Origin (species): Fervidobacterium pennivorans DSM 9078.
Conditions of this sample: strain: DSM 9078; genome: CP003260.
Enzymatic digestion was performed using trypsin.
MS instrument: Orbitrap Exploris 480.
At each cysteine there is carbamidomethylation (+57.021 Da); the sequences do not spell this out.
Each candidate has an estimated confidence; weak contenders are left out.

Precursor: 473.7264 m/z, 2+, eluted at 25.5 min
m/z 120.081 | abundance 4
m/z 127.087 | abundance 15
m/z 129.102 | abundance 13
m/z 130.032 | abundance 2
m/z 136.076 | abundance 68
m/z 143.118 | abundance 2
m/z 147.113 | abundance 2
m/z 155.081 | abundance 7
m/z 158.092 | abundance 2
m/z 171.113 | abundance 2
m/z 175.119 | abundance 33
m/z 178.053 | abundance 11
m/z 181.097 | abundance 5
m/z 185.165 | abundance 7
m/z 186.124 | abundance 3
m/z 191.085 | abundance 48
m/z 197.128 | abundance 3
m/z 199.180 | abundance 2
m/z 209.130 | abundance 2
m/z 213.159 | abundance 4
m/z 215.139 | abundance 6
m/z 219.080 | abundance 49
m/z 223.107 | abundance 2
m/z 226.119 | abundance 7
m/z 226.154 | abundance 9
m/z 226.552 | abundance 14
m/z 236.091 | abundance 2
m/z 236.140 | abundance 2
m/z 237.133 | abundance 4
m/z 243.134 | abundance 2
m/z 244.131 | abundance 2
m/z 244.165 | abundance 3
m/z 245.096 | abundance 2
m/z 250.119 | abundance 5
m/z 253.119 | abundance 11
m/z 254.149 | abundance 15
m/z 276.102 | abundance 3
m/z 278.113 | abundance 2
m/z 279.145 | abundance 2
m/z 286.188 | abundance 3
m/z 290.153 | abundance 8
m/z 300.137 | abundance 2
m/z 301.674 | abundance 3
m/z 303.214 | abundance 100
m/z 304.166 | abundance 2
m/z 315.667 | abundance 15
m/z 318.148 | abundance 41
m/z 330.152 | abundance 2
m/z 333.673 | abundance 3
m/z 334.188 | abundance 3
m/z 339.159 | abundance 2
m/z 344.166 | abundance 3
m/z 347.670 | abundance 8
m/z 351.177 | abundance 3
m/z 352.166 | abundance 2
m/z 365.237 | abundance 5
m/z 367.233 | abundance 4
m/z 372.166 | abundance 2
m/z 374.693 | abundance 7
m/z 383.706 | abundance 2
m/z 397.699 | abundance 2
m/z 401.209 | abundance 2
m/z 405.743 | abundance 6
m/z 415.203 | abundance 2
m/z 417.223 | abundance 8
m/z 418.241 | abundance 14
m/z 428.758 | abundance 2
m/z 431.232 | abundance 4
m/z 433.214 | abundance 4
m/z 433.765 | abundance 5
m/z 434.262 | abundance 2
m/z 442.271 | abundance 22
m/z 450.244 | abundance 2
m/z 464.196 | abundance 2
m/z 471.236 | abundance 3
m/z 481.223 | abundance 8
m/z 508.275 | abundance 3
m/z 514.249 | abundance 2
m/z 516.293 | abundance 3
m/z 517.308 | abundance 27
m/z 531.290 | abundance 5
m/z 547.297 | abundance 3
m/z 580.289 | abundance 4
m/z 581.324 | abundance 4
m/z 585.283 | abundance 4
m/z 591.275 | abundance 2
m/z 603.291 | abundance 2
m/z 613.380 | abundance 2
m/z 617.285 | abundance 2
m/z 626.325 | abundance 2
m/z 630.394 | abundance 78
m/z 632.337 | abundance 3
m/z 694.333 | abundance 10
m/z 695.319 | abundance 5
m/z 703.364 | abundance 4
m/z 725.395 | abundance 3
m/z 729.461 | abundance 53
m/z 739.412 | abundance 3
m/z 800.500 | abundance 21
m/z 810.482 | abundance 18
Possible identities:
- M[Oxidation]PVHVNYA | 35%
Precursor neutral mass: 945.438 Da
Matched peaks:
m/z 136.076: immonium Y
m/z 253.119: y2
m/z 694.333: b6
m/z 417.223: b4-CH4SO
m/z 347.670: b6++
m/z 481.223: b4
m/z 181.097: b2-CH4SO
m/z 580.289: b5
m/z 516.293: b5-CH4SO
m/z 344.166: b3
m/z 603.291: y5
m/z 339.159: b6-NH3++
m/z 245.096: b2